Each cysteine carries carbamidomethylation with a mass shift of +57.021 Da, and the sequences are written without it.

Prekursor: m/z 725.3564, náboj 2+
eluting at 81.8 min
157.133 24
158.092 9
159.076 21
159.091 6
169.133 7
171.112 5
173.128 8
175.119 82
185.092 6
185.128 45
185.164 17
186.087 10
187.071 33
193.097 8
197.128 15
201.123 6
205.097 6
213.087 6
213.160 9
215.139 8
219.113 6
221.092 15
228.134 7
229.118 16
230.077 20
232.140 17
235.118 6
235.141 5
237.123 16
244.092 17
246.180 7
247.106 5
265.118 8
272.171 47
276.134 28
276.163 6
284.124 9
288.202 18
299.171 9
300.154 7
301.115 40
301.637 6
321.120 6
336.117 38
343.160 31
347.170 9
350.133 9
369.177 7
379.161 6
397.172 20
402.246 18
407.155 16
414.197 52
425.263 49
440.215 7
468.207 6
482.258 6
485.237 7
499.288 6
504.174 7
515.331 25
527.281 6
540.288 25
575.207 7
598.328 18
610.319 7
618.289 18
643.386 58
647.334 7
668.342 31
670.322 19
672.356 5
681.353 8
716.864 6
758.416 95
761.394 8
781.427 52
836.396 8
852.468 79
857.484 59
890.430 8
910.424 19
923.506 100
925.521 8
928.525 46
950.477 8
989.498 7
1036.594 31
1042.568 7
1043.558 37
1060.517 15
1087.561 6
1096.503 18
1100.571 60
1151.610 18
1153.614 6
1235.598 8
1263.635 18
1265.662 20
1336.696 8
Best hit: GEYGDAVDQLNIR (highly likely)
Modified residues: none
Mass error: +6.0 ppm
Protein: Uncharacterized protein (SPO1094a, V5V0J3)
Labelled peaks:
158.092: y1-NH3+
159.076: a2+
175.119: y1+
187.071: b2+
244.092: int. GDA
288.202: y2+
336.117: int. YGD
343.160: int. VDQ
350.133: b3+
379.161: a4+
402.246: y3+
407.155: b4+
414.197: int. AVDQ
504.174: b5-H2O+
515.331: y4+
575.207: b6-H2O+
643.386: y5+
758.416: y6+
857.484: y7+
928.525: y8+
1043.558: y9+
1100.571: y10+
1263.635: y11+

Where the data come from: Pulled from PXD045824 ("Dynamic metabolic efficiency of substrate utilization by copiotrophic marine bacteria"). The study's record names Alteromonas macleodii and Ruegeria pomeroyi DSS-3. Cleavage enzyme: trypsin. Data were collected on Orbitrap Fusion.